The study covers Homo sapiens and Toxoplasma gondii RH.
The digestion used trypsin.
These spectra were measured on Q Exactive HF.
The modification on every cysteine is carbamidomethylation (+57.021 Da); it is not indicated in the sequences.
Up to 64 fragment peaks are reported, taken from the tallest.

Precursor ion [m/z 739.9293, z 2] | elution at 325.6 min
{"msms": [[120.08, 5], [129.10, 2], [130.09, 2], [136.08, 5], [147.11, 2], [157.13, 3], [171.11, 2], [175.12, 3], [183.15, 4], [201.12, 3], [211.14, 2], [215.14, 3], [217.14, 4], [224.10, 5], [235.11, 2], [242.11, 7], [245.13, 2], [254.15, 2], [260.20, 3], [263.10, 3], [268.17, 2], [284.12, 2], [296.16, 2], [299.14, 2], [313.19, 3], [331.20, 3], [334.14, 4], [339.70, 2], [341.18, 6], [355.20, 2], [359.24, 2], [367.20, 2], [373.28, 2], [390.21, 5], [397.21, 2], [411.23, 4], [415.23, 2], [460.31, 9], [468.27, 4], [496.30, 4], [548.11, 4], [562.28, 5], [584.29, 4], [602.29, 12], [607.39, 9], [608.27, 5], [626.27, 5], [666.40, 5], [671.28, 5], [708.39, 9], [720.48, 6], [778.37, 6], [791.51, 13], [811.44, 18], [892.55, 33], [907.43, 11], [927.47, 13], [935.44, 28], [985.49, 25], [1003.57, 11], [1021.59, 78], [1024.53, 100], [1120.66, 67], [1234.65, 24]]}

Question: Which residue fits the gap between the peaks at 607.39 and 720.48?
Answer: A difference of 113.09 is observed; it matches leucine or isoleucine (L/I), residue mass 113.08.

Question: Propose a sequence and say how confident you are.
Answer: ATSVVETALFSILK
Reliability: near certain, 99%

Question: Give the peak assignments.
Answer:
- y(1), 147.11
- y(2), 260.20
- y(3), 373.28
- y(4), 460.31
- y(5), 607.39
- y(6), 720.48
- y(7), 791.51
- y(8), 892.55
- y(9), 1021.59
- y(10), 1120.66
- y(1)-H2O, 129.10
- y(1)-NH3, 130.09
- y(9)-H2O, 1003.57
- b(3)-H2O, 242.11
- b(4)-H2O, 341.18
- int(SI), 201.12
- int(FS), 235.11
- imm(F), 120.08

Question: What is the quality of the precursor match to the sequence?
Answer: Calc. m/z 739.9269, error +3.3 ppm.

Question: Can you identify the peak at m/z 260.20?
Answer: m/z 260.20 is due to y(2), that is, the last 2 residues (LK), charge 1+.

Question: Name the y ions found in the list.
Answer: y1, y2, y3, y4, y5, y6, y7, y8, y9 and y10.

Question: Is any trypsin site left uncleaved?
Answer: No missed sites.